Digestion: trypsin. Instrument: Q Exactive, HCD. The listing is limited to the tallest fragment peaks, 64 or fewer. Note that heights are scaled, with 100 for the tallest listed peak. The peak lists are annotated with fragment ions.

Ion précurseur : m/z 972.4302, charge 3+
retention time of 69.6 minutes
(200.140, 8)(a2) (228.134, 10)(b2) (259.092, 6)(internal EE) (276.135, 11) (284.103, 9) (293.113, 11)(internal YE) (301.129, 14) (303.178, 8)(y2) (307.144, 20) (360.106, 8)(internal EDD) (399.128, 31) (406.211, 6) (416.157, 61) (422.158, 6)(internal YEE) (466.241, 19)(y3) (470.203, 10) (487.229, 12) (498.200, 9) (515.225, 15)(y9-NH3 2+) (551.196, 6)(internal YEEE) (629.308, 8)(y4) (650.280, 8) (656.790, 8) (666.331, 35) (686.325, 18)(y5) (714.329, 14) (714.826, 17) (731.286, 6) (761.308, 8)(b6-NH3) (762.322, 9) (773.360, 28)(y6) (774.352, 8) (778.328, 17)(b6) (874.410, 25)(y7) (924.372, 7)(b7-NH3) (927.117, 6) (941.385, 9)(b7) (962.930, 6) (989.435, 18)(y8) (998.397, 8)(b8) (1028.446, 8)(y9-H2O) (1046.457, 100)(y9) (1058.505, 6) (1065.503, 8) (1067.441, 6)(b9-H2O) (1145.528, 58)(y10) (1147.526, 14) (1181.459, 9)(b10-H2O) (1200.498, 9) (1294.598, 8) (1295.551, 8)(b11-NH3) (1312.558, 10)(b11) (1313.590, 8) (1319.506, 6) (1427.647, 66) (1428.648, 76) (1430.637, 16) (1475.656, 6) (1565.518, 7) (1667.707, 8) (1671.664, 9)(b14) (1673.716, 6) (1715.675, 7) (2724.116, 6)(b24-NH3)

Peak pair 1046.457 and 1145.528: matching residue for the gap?
The match is valine (V): gap 99.071, residue mass 99.068.

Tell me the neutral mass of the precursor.
A neutral mass of 2914.269 Da follows from (m/z − 1.00728) × 3.

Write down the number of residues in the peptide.
Residues: 25.

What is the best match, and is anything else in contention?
{"QVYEEEYGSNLEDDVVGDTSGYYQR": "99%"}
Another precursor seems to contribute: WNDVPC(cam)NYNLPYVC(cam)K, charge 2, m/z 971.44; its peaks: b2 301.129, y2 307.144, y3 406.211, b3 416.157, y5 666.331, y11 1427.647